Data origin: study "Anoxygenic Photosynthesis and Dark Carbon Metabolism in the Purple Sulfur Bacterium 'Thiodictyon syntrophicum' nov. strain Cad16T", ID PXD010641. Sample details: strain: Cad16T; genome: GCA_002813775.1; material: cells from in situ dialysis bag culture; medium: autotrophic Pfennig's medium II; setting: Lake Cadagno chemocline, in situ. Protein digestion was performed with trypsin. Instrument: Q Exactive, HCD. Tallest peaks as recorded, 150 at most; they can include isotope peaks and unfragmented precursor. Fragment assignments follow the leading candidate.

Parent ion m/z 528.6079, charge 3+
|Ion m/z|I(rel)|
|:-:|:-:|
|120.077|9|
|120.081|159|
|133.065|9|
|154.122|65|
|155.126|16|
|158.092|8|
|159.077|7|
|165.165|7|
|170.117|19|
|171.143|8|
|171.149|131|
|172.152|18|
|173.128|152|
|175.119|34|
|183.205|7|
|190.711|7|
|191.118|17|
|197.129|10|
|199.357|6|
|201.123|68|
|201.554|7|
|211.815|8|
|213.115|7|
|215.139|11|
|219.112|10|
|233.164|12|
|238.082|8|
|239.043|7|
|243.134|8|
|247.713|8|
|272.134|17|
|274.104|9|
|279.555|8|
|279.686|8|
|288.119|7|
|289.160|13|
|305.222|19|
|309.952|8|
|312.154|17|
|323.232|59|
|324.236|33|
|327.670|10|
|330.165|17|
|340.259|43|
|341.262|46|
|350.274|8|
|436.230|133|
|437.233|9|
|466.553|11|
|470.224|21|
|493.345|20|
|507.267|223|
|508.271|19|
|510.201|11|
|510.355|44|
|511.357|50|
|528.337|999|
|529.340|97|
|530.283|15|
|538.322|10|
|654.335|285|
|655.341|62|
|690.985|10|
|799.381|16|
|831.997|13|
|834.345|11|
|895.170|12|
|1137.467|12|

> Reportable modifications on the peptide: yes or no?
No, nothing to report.

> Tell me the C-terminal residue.
Residue: arginine (R).

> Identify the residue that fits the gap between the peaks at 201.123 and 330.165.
Measured gap 129.042 versus residue mass 129.043: a match to glutamate (E).

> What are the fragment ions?
ion	m/z
y1	175.119
y2	289.160
y3	436.230
y4	507.267
y5	654.335
y5++	327.670
b2	201.123
b3	330.165
b5	530.283
y1-NH3	158.092
y2-NH3	272.134
b3-H2O	312.154
b8-H2O	799.381
a2	173.128
internal SA	159.077
internal FA-CO	191.118
internal TL-H2O	197.129
internal TL	215.139
internal FA	219.112
internal EL	243.134
internal SAD	274.104
internal ADT	288.119
immonium F	120.081
y3 13C	437.233
y4 13C	508.271
y5 13C	655.341

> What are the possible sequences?
TVELSADTLFAFNR
Confidence in the match: 99%
Alternatives: none found

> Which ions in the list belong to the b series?
b2, b3 and b5.

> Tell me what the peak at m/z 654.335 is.
The peak at m/z 654.335 is y5: the last 5 residues (FAFNR), charge 1+.